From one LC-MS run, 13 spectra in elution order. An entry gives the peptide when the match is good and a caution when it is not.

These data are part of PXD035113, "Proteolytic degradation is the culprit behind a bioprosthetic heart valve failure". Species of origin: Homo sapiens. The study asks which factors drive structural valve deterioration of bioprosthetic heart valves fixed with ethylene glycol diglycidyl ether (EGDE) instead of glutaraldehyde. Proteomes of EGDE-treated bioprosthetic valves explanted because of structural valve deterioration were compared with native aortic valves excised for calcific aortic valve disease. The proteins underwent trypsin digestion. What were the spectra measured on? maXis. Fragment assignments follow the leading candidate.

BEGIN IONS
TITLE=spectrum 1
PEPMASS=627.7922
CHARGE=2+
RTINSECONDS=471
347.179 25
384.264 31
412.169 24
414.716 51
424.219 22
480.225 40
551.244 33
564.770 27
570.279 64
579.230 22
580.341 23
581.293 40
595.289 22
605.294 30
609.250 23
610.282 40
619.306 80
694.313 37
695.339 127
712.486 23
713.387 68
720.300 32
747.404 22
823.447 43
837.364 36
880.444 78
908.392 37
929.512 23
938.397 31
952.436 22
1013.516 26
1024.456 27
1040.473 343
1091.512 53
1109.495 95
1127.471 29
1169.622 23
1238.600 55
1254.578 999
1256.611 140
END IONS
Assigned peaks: y5 581.293 | y6 +N 695.339 | y7 +K(+57.02) 880.444 | y8 +C(+57.02) 1040.473 | y9^2 +V 570.279 | b6 837.364 | b7 +A 908.392 | prec 1254.578
Peptide: DVC(+57.02)K(+57.02)NYAEAK (more likely than not, 75%)

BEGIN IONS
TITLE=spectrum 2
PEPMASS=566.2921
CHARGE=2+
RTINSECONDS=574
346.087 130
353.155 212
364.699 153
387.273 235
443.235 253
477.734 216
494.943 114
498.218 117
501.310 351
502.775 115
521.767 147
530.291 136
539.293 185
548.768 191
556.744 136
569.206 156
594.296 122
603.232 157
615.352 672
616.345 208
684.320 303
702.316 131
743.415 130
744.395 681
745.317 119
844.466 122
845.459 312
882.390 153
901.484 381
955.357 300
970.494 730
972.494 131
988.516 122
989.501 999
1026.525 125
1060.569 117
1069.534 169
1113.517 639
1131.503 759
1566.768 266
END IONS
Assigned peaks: nothing assigned
Peptide: no confident match

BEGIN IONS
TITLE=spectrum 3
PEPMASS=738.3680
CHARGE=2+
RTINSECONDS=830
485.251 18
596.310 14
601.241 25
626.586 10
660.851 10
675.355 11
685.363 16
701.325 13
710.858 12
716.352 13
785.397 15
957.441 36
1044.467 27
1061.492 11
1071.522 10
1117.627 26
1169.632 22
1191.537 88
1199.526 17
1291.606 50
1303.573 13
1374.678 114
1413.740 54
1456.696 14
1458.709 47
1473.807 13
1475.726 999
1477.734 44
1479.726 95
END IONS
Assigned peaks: y3 +FYR 485.251 | y6 +GKD 785.397 | y8 +GD 957.441 | y9 +S 1044.467 | y10 +F 1191.537 | prec 1475.726
Peptide: K(+57.02)VFSGDGKDFYR (less likely, 20%) / (+57.02)-KVFSGDGKDFYR (less likely, 15%)

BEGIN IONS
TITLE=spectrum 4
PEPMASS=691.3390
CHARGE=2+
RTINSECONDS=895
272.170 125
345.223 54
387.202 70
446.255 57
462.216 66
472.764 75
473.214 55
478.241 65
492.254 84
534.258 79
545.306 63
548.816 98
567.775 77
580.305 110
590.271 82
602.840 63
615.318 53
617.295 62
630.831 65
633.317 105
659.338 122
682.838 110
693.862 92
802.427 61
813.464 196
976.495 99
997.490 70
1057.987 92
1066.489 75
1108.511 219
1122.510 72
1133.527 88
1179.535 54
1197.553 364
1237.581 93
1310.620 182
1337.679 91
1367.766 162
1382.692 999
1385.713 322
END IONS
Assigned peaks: nothing assigned
Peptide: unknown

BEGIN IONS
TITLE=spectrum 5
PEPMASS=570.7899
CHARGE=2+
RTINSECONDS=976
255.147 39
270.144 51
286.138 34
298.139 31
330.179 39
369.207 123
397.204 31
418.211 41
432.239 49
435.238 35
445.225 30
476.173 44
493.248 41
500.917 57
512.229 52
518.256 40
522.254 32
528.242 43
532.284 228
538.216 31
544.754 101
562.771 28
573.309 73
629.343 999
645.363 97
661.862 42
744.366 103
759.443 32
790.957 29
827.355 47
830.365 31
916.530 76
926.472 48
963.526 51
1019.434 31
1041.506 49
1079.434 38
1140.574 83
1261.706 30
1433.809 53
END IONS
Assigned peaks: y3 +YPR 435.238 | y4 +P 532.284 | y5 +P 629.343 | y6 +D 744.366 | y8 +T(-18.01)V 926.472 | y9 +D 1041.506 | b3 +VDT(-18.01) 298.139 | b4 +V 397.204 | b5 +D 512.229 | y2-17 255.147 | y3-17 418.211 | a3 270.144
Peptide: VDT(-18.01)VDPPYPR (more likely than not, 80%)

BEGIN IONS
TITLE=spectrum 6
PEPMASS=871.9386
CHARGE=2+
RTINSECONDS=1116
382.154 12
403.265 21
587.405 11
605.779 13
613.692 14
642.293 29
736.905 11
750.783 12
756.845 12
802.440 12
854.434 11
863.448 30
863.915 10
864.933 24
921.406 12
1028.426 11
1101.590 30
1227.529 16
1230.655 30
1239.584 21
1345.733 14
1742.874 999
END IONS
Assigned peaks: y3 +QKK 403.265 | y9 1101.590 | b5 642.293 | b8 +EEQ 1028.426 | b10 +QA 1227.529 | b3-18 382.154 | prec 1742.874
Peptide: C(+57.02)KQ(-17.03)LEEEQQALQKK (about even, 40%)

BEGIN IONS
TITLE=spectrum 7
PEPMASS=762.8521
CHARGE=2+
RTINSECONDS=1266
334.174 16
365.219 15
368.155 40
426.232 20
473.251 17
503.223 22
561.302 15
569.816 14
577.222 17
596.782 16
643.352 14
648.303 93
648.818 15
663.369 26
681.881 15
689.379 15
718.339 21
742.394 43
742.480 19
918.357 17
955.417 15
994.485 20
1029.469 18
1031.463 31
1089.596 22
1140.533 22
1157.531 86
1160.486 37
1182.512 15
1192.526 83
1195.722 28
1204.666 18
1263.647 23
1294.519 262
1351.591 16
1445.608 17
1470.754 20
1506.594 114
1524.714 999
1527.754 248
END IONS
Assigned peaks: y3 +AFK 365.219 | y8 994.485 | y9 +Y 1157.531 | b3 +TEH 368.155 | b7 918.357 | b9 +IE 1160.486 | y9-17 1140.533
Peptide: TEHYEEQ(+0.98)IEAFK (less likely, 30%)

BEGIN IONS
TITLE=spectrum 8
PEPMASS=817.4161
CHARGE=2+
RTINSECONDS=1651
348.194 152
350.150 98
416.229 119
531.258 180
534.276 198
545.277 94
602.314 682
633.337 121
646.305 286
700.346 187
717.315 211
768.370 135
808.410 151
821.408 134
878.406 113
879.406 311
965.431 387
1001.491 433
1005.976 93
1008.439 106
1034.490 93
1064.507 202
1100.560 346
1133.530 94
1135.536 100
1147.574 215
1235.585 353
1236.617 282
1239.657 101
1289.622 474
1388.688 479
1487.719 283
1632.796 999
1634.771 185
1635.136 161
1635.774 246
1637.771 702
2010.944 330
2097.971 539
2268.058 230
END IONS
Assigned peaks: y6 602.314 | y10 1001.491 | y11 +V 1100.560 | b3 +ALY 348.194 | b4 +W 534.276 | b5 +V 633.337 | b14 1487.719 | prec-18^2 808.410
Peptide: ALYWVN(+0.98)GQVPDGVSK (more likely than not, 75%) / ALYWVNGQ(+0.98)VPDGVSK (less likely, 5%)

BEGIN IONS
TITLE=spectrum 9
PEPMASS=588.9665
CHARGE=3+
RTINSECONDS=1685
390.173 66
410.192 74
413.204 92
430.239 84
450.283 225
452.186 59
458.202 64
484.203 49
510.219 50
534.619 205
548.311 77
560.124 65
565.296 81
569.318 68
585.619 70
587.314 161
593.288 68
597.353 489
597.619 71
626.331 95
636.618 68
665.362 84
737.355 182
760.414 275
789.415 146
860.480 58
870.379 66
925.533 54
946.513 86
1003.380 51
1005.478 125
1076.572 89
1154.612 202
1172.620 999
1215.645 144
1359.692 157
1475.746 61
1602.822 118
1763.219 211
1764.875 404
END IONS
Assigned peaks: y3 +FKR 450.283 | y4 +F 597.353 | y5 +Y 760.414 | y6^2 +V 430.239 | y7 +S 946.513 | y9 +PE 1172.620 | y11^2 +N(+0.98)W 737.355 | b6^2 410.192 | b8 +SV 1005.478 | y9-18 1154.612 | b3-17 390.173 | prec 1764.875 | int PESV 413.204
Peptide: YKN(+0.98)WPESVYFFKR (highly likely, 85%)
Protein match: Proteoglycan 4 (PRG4, Q92954)

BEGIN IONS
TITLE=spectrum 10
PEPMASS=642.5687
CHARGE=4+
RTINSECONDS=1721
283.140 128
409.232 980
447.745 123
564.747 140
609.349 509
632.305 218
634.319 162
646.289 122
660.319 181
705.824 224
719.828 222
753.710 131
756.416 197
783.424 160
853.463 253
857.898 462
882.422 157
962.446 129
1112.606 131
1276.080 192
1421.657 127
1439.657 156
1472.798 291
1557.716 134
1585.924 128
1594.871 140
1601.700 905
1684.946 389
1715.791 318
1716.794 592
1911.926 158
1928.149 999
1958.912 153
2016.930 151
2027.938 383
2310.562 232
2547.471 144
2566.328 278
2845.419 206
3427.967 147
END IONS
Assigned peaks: y3 +PHR 409.232 | y5 +SL 609.349 | y6 +F 756.416 | y7 +P 853.463 | b11^2 719.828 | b12 +Y 1601.700 | b13^2 +L 857.898 | b15 +PF 1958.912 | b16-18 2027.938
Peptide: FFTREP(+15.99)QDTYHYLPFSLPHR (less likely, 25%) / FFTREPQDTYH(+15.99)YLPFSLPHR (less likely, 10%)

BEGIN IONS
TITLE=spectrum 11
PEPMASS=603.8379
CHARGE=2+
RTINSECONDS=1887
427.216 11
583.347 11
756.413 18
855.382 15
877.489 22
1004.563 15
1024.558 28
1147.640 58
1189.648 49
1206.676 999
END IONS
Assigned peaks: y7 877.489 | y8 +F 1024.558 | b6 756.413 | b3-17 427.216 | prec 1206.676
Peptide: (+26.02)-RFNALQYLR (less likely, 35%)

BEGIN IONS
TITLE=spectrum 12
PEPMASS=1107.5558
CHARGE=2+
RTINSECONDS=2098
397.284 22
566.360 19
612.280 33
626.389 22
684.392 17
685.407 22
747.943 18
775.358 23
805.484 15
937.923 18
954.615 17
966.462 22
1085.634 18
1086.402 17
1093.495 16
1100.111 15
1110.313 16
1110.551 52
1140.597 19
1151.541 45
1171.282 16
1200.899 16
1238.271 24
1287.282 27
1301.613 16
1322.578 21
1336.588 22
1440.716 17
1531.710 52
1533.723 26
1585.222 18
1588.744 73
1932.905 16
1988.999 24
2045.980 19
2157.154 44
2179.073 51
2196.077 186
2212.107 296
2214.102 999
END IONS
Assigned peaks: y7 775.358 | y14 1588.744 | y17^2 +QGT 937.923 | b6 626.389 | b8-17 805.484 | prec 2214.102
Peptide: ILLQGTPVAQM(+57.02)TEDAVDAER (less likely, 25%) / ILLQGTPVAQMTE(+57.02)DAVDAER (less likely, 5%) / (+57.02)-ILLQGTPVAQMTEDAVDAER (less likely, 5%)

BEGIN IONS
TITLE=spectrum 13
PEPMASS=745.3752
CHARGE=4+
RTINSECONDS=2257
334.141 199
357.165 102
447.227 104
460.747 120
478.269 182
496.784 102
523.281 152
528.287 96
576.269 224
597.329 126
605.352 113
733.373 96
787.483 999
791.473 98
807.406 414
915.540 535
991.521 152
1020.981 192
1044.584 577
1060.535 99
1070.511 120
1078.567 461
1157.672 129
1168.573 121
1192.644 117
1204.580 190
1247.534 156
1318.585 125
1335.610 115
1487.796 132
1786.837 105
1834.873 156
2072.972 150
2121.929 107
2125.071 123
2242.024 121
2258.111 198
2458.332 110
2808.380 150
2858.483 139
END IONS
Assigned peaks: y5 605.352 | y7 +SD 807.406 | y8^2 +L 460.747 | y9 +A 991.521 | y10 +S 1078.567 | y17 1834.873 | y27 2808.380 | b11^2 523.281 | y10-18 1060.535 | y23-18^2 1204.580 | b21-18^2 1020.981
Peptide: VADALT(-18.01)NAVAHVDDMPNALSALSDLHAHK (less likely, 15%) / VAD(-18.01)ALTNAVAHVDDMPNALSALSDLHAHK (less likely, 10%)